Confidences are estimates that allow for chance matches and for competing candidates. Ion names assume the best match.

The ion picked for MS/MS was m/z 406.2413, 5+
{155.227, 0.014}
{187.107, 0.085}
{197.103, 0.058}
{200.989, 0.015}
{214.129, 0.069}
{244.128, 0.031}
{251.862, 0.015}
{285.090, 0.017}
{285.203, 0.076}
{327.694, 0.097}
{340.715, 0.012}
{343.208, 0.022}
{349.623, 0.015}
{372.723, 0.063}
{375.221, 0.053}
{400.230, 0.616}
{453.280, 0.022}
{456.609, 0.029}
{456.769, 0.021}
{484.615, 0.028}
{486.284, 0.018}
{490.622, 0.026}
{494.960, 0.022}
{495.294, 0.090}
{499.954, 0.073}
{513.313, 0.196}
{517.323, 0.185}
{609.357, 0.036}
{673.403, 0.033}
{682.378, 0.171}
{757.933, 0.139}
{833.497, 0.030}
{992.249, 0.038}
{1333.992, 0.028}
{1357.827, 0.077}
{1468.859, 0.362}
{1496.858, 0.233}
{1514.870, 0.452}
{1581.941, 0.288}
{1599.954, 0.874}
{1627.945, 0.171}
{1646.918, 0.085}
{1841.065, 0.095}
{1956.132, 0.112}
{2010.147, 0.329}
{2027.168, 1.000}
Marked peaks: 187.107 = y2 +PA, 343.208 = y3 +R, 400.230 = y4 +G, 513.313 = y5 +L, 609.357 = y10^2+, 673.403 = y11^2+ +K, 494.960 = y12^3+ +H, 285.203 = b2 +RK, 682.378 = b5 +PYH, 1514.870 = b11, 757.933 = b11^2+, 1627.945 = b12 +L, 1841.065 = b14 +GR, 1496.858 = b11-18, 1599.954 = a12, 2027.168 = precursor
Candidate sequences: {"RKPYHKKRKYELGRPA": "99%"}
PTMs: none
Molecular formula: C92H151N31O21
Theoretical neutral mass: 2026.1701 Da
Mass error: +0.0 ppm
Share of listed intensity explained: 65%
Bond coverage: 8 of 15
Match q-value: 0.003
Protein's organism: Homo sapiens
Measured neutral mass: 2026.170 Da
Order not shown by the fragments: R1-K2, P3-Y4, K7-E11, P15-A16

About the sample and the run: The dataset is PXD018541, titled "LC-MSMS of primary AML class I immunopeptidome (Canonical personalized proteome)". Sample organism: Homo sapiens. Experimental condition: material: leukemic blasts; clinical group: acute myeloid leukemia; extract: MHC class I peptides. These are peptides measured without any protease digest. Instrument of acquisition: Q Exactive HF.